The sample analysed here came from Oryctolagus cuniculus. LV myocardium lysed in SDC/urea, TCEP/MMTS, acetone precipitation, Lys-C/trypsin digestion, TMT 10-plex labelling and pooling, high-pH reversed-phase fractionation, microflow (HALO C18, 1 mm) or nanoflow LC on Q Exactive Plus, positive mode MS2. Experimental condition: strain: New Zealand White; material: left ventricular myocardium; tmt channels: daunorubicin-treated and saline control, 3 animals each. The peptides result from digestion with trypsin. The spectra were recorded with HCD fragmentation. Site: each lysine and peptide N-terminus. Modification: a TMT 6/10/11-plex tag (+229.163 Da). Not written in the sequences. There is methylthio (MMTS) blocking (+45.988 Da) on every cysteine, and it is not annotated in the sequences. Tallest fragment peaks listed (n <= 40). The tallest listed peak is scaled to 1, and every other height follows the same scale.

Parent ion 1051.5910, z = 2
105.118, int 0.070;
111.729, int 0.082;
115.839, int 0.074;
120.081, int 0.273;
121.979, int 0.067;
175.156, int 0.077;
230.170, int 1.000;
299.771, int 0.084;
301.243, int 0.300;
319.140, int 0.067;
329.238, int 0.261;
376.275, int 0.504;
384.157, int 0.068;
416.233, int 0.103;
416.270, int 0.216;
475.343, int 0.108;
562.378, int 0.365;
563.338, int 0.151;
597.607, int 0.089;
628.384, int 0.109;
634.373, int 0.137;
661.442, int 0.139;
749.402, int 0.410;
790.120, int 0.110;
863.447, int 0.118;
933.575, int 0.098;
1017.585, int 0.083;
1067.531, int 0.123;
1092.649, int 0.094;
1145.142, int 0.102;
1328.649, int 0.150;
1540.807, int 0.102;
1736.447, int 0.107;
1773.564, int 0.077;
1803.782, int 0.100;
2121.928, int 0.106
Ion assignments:
m/z 376.275: y1
m/z 475.343: y2
m/z 562.378: y3
m/z 661.442: y4
m/z 1092.649: y8
m/z 329.238: b1
m/z 416.270: b2
m/z 563.338: b3
m/z 634.373: b4
m/z 749.402: b5
m/z 863.447: b6
m/z 1067.531: b8
m/z 1328.649: b10
m/z 1540.807: b12
m/z 301.243: a1
m/z 319.140: internal NFG
m/z 120.081: imm(F)
m/z 230.170: tag ion
ID: VSFADNFGFNLVSVK (prob. 0.99)
PTMs: only the fixed ones | Formula: C93[13C]8H154N20[15N]2O26 | Calculated monoisotopic mass: 2101.1614 Da | Precursor mass error: +2.9 ppm | Explained intensity: 74% | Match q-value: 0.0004 | Protein: Protein phosphatase 1 regulatory subunit 3A (PPP1R3A, Q00756) | Residues the ladder does not order: F9-N10